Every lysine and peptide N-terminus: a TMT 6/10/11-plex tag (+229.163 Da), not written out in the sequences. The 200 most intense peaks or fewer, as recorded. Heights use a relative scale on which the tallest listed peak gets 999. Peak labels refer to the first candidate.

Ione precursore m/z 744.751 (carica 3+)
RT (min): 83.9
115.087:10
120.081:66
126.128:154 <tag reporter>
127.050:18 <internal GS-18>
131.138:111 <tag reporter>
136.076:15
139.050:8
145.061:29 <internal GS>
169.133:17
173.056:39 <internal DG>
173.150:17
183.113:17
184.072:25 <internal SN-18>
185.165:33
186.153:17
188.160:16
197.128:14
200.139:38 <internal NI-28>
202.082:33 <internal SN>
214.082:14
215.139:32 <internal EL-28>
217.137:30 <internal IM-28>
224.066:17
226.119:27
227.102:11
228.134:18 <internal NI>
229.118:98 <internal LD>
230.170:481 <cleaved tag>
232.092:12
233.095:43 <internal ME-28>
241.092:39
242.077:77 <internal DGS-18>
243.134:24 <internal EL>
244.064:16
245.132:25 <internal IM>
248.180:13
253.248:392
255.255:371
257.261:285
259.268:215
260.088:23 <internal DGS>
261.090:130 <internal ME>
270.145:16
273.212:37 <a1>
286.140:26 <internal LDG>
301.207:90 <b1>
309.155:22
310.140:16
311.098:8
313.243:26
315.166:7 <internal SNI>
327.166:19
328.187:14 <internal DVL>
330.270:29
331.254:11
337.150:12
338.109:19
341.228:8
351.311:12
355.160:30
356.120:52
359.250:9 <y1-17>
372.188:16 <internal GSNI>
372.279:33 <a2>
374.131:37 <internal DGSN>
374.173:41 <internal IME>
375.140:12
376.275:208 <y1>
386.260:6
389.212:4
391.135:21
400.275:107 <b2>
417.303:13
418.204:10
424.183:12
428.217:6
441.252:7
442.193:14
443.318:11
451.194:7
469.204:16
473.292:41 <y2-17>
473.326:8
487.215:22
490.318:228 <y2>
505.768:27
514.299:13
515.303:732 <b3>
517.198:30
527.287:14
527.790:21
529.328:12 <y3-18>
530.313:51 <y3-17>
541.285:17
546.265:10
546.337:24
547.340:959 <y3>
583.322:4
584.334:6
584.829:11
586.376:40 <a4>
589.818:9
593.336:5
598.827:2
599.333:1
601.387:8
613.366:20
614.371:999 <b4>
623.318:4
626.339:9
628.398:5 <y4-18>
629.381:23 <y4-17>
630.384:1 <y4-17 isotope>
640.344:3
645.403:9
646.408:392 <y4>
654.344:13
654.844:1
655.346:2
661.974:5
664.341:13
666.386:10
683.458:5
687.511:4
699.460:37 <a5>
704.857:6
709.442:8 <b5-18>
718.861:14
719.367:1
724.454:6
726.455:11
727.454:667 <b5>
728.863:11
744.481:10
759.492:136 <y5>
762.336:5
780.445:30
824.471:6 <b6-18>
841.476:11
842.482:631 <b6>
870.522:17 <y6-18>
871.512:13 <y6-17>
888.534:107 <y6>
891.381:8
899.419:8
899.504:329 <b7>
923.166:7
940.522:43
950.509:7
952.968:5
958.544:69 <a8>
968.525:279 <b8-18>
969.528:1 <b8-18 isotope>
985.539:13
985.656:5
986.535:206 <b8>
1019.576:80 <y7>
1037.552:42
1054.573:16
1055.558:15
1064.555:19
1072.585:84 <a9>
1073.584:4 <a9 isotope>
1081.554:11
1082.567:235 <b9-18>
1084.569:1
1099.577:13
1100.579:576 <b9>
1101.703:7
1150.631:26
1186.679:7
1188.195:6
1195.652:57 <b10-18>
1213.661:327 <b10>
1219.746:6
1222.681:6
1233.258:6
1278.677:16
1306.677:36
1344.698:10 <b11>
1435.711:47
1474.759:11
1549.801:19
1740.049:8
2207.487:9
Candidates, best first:
1. AVDVLDGSNIMELVGNK [99%]
Molecular formula: C91[13C]8H168N22[15N]2O31S
Monoisotopic mass: 2231.2237 Da
Explained intensity: 76%
From protein: EF-hand domain-containing protein (KIW84_074077, A0A9D4VT33)
Order not shown by the fragments: none

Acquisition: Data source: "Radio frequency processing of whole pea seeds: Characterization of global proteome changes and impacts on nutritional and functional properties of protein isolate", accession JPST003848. Sample species: Lathyrus oleraceus subsp. oleraceus. Recorded for this sample: material: seed protein isolate. For digestion, trypsin was used. Measured on Q Exactive.